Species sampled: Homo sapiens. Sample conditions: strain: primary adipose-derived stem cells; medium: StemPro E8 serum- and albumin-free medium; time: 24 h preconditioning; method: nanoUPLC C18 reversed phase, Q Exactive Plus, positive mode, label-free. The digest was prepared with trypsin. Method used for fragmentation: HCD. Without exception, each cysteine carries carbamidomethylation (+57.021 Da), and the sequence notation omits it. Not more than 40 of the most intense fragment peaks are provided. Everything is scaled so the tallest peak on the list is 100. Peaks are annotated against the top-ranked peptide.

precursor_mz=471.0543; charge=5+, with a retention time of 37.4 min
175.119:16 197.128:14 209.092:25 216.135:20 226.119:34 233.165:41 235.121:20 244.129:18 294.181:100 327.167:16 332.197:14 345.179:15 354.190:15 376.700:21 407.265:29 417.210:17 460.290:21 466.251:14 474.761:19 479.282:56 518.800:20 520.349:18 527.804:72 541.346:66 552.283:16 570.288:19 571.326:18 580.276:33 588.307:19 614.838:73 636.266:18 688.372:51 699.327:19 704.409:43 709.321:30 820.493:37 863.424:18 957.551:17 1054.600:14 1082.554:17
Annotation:
* 294.181 = y2 +FK
* 407.265 = y3 +L
* 520.349 = y4 +L
* 820.493 = y7 +GKD
* 957.551 = y8 +H
* 479.282 = y8^2
* 1054.600 = y9 +P
* 527.804 = y9^2
* 571.326 = y10^2 +S
* 614.838 = y11^2 +S
* 688.372 = y12^2 +F
* 244.129 = b2 +DK
* 863.424 = b7
* 518.800 = y9-H2O^2
* 226.119 = b2-H2O
* 570.288 = b5-H2O
* 216.135 = a2
* 235.121 = internal PH
* 327.167 = internal SKE-H2O
* 345.179 = internal SKE
Peptide candidates: {"DKSKEFQLFSSPHGKDLLFK": "99%"}
Monoisotopic mass: 2350.2321 Da
Bond coverage: 11 of 19
From protein: Serotransferrin (TF, P02787)
Taxon: Homo sapiens
Stretches of unproven order: D1-K2, S3-Q7, G14-D16, F19-K20